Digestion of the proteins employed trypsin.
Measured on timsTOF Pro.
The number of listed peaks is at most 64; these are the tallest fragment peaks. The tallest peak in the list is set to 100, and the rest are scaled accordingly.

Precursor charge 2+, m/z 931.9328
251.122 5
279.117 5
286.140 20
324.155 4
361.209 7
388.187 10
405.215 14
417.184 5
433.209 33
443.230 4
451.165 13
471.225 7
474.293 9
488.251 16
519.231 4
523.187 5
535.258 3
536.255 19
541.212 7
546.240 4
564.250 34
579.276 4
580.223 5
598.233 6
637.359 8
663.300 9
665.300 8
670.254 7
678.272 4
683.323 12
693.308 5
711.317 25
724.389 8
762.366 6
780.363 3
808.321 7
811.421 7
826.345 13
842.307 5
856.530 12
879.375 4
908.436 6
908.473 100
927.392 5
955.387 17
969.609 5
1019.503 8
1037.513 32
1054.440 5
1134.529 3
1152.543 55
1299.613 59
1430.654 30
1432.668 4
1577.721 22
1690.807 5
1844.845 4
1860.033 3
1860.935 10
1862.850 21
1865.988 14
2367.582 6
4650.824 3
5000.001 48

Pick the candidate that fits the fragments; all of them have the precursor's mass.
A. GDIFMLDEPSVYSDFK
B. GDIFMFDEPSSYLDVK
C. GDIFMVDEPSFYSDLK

B; GDIFMFDEPSSYLDVK. Series b and y, matched ions: 8 for A, 18 for B and 7 for C.

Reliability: almost certain
Peak labels: 251.122 internal FM-CO; 279.117 internal FM; 286.140 b3; 361.209 y3; 405.215 a4; 433.209 b4; 474.293 y4; 523.187 internal MFDE; 536.255 a5; 541.212 internal FMFD; 546.240 b5-H2O; 564.250 b5; 637.359 y5; 663.300 internal PSSYLD; 683.323 a6; 693.308 b6-H2O; 711.317 b6; 724.389 y6; 780.363 y13-H2O^2; 811.421 y7; 826.345 b7; 908.473 y8; 927.392 a8; 955.387 b8; 1019.503 y9-H2O; 1037.513 y9; 1134.529 y10-H2O; 1152.543 y10; 1299.613 y11; 1430.654 y12; 1577.721 y13; 1690.807 y14; 1862.850 p